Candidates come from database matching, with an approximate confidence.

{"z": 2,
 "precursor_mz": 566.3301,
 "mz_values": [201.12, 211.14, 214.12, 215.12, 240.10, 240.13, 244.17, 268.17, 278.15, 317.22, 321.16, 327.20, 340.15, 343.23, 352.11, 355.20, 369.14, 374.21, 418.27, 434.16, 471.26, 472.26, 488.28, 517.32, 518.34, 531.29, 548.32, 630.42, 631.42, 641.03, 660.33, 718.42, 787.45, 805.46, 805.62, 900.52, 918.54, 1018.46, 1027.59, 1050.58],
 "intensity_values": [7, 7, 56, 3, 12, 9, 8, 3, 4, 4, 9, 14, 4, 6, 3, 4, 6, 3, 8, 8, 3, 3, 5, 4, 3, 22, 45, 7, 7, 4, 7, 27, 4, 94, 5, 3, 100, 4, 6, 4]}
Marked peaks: 548.32 y4, 718.42 y6 +GI, 805.46 y7 +S, 918.54 y8 +I, 214.12 b2 +NV, 327.20 b3 +I, 471.26 b5 +SG, 321.16 y2-NH3, 531.29 y4-NH3, 787.45 y7-H2O, 900.52 y8-H2O, 355.20 SGIP internal, 374.21 PIY internal
Possible sequences: {"NVISGIPIYR": "99%"}
Modifications: none
Formula: C52H86N14O14
Theoretical neutral mass: 1130.6448 Da
Intensity explained: 72%
Bond coverage: 5 of 9
Taxon: Rattus norvegicus
Neutral mass: 1130.646 Da
Termini: one end was not made by the enzyme
Order not fixed by the main ion series: N1-V2, P7-R10

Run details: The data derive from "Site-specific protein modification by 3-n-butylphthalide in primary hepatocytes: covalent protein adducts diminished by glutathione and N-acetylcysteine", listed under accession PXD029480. The sample is from Rattus norvegicus. The protease here was trypsin. For these measurements the instrument was Q Exactive HF-X.